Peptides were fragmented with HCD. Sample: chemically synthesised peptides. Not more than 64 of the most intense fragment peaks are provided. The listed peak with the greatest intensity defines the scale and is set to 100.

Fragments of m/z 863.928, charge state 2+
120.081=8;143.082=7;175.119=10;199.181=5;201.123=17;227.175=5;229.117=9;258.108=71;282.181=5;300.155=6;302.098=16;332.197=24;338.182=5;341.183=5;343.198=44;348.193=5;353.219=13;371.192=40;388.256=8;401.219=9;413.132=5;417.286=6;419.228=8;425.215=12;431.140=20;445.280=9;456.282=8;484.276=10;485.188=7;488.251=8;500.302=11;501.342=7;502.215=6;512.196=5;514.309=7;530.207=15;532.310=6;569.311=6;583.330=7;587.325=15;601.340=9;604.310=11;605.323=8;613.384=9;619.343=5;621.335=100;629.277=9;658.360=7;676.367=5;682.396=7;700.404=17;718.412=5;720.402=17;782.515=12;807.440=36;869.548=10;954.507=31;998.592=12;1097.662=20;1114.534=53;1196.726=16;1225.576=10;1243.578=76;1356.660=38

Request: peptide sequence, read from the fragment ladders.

With m/z 863.928 and charge 2+, the precursor has a neutral mass of 1725.841 Da.

y-ion series, C-terminus onward, starting at 19.018 (water plus a proton):
y1 175.119: +156.101 = R
y2 338.182: +163.063 = Y
y3 425.215: +87.033 = S
y5 621.335: +196.120 = a gap, perhaps P + V
y6 720.402: +99.067 = V
y7 807.440: +87.038 = S
y8 954.507: +147.067 = F
y9 1114.534: +160.027 = C(+57.02)
y10 1243.578: +129.044 = E
y11 1356.660: +113.082 = L/I
End of the y ladder to MH+: 370.19 = unidentified residues

Here is the b series, read from the N-terminus and starting from a proton (1.007):
b2 143.082: +142.075 = perhaps A + A
b3 258.108: +115.026 = D
b4 371.192: +113.084 = L/I
b5 484.276: +113.084 = L/I

Reading, N- to C-terminus: <142.075>DLLEC[Carbamidomethyl]FSV<196.120>SYR (unresolved stretches are given as masses). L is written for L/I.

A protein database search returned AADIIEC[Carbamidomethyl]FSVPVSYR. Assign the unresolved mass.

AA accounts for the 142.075 gap (calc. 142.074).
PV accounts for the 196.120 gap (calc. 196.121).
Its calculated mass is 1725.840 Da, and the precursor gives 1725.841.

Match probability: 99%
Matched peaks: imm F 120.081, b2 143.082, y1 175.119, internal II-CO 199.181, internal DI-CO 201.123, internal II 227.175, internal DI 229.117, b3 258.108, internal ADI 300.155, y2 338.182, a4 343.198, b4 371.192, y3 425.215, a5 456.282, b5 484.276, y5-NH3 604.310, y5 621.335, y6 720.402, y7 807.440, y8 954.507, y9 1114.534, y10-H2O 1225.576, y10 1243.578, y11 1356.660